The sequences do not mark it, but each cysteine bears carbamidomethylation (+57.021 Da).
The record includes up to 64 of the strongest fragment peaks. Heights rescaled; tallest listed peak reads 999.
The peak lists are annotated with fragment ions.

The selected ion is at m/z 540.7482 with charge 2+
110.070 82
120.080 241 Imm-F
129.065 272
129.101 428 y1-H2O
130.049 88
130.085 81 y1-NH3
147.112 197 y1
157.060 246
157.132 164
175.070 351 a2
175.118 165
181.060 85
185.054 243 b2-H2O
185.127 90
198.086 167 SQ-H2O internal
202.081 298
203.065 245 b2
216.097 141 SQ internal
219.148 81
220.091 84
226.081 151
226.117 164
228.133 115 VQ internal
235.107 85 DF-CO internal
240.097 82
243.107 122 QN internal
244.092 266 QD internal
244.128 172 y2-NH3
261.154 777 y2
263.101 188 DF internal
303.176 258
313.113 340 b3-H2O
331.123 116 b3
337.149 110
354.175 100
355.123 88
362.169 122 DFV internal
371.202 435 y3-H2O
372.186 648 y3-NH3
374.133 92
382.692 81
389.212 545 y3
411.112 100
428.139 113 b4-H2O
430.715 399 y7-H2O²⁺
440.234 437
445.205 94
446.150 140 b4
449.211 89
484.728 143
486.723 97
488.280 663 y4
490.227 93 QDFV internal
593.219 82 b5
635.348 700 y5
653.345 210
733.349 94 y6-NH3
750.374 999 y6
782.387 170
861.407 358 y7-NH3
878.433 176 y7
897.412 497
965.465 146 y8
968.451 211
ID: N[Deamidated]SQDFVQNK
ID confidence: 0.99
Mods: deamidation on N1
Elemental formula: C45H69N13O18
Mass error: -6.0 ppm
Observed mass: 1079.482 Da
Stretches of unproven order: none

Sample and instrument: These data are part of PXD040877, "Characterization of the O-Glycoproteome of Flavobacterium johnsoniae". The sample material stems from Flavobacterium johnsoniae UW101. Conditions of this sample: strain: UW101; material: soluble fraction; extract: SDS-PAGE gel bands, trypsin digest. Digestion: trypsin. Measurements were performed with Orbitrap Fusion Lumos as the instrument.